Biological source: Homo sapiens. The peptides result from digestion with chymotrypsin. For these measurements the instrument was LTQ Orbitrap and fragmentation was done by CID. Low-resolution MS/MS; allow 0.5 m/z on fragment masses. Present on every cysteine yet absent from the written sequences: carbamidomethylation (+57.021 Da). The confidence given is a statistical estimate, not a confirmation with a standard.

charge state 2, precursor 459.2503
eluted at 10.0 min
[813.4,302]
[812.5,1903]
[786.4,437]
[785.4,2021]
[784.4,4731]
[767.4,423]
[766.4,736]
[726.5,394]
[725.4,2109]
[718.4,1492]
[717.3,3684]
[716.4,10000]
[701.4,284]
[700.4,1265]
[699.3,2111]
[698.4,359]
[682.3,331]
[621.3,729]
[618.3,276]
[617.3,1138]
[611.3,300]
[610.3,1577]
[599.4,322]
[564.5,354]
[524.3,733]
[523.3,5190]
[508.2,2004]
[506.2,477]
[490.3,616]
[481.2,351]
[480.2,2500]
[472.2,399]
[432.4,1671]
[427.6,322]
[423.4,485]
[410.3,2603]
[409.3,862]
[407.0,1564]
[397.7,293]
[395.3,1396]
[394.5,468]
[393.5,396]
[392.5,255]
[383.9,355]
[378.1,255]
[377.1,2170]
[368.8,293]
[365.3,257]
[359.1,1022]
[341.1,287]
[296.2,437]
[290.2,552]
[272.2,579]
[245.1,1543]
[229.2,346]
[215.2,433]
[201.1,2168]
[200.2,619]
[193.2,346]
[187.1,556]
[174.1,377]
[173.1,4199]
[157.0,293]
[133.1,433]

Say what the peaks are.
193.2: y2+ +SS
508.2: y5+ +LSD
621.3: y6+ +I
718.4: y7+ +P
200.2: b2+ +KA
410.3: b4+ +PI
523.3: b5+ +L
610.3: b6+ +S
725.4: b7+ +D
812.5: b8+ +S
407.0: b8++
290.2: y3-H2O+
377.1: y4-H2O+
490.3: y5-H2O+
506.2: b5-NH3+
378.1: y4-H2O+ isotope
524.3: b5+ isotope
611.3: b6+ isotope
726.5: b7+ isotope
813.4: b8+ isotope

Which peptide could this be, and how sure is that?
KAPILSDSS, firm

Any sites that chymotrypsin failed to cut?
Missed after L5; count 1.